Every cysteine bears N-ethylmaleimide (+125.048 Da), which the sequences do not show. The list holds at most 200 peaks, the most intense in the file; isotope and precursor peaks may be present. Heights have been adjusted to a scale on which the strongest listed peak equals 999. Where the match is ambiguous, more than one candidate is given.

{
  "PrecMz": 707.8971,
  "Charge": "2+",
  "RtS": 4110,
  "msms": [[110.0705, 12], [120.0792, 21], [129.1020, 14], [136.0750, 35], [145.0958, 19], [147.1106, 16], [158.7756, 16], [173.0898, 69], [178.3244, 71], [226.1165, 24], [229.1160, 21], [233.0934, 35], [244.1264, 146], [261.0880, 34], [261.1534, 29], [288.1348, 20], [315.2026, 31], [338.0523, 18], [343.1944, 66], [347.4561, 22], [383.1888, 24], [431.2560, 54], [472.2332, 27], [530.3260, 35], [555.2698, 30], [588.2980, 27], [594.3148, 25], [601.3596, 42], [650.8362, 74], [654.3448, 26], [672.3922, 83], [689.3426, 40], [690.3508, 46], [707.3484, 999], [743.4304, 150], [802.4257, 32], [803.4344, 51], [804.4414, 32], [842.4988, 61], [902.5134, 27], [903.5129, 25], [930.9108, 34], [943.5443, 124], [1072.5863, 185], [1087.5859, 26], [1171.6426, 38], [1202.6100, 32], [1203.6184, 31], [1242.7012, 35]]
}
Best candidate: TAAVETVAAAVGLGGK (secure)
Modifications: none
Calculated monoisotopic mass: 1413.7827 Da
Intensity explained: 41%
Source protein: 26S proteasome regulatory subunit RPN1 (FGENESH: predicted gene_10.198, A0A0K3CM27)
Residues: 130-145
Species: Rhodotorula toruloides
Observed mass: 1413.780 Da
Specificity: one end was not made by the enzyme
Stretches of unproven order: T1-A2, G12-L13
Ions assigned: 129.10 is y1-H2O, 145.10 is a2, 147.11 is y1, 173.09 is b2, 226.12 is b3-H2O, 229.12 is int VE, 244.13 is b3, 261.15 is y3, 343.19 is b4, 431.26 is y5, 472.23 is b5, 530.33 is y6, 555.27 is b6-H2O, 601.36 is y7, 654.34 is b7-H2O, 672.39 is y8, 743.43 is y9, 842.50 is y10, 943.54 is y11, 1072.59 is y12, 1171.64 is y13, 1242.70 is y14

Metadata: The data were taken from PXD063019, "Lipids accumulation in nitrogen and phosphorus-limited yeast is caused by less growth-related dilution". Species listed for the study: Yarrowia lipolytica and Rhodotorula toruloides. Experimental condition: strain: IFO0880; material: cells; method: label-free data-dependent acquisition, Orbitrap Fusion Lumos. Digestion of the proteins employed trypsin. Fragmentation used: HCD.